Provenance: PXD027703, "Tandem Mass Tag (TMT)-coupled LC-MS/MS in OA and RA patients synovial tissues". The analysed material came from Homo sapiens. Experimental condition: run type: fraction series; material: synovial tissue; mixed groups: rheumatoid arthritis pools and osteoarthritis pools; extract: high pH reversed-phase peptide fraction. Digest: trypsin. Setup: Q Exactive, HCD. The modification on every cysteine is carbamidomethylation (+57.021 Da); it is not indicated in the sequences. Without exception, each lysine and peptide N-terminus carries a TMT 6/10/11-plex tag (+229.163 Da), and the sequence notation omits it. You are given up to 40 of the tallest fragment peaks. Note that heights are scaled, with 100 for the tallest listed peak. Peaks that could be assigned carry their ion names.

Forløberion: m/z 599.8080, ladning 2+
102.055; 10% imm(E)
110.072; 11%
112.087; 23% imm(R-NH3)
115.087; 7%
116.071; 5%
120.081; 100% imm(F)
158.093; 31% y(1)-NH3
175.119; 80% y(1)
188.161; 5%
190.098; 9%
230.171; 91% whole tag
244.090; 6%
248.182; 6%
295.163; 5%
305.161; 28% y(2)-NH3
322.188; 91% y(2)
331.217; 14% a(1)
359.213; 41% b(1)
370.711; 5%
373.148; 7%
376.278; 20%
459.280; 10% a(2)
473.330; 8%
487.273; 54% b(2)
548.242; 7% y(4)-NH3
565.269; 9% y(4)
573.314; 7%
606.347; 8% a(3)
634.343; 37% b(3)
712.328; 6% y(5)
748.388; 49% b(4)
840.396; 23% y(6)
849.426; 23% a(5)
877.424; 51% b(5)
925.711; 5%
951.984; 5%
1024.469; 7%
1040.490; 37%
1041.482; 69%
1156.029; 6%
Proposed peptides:
  EQFNEFR - confident, 99%
Modifications: only the fixed ones
Monoisotopic mass: 1197.5981 Da
Precursor error: +2.8 ppm
Explained intensity: 77%
Backbone bonds with an ion: 6 of 6
Species: Homo sapiens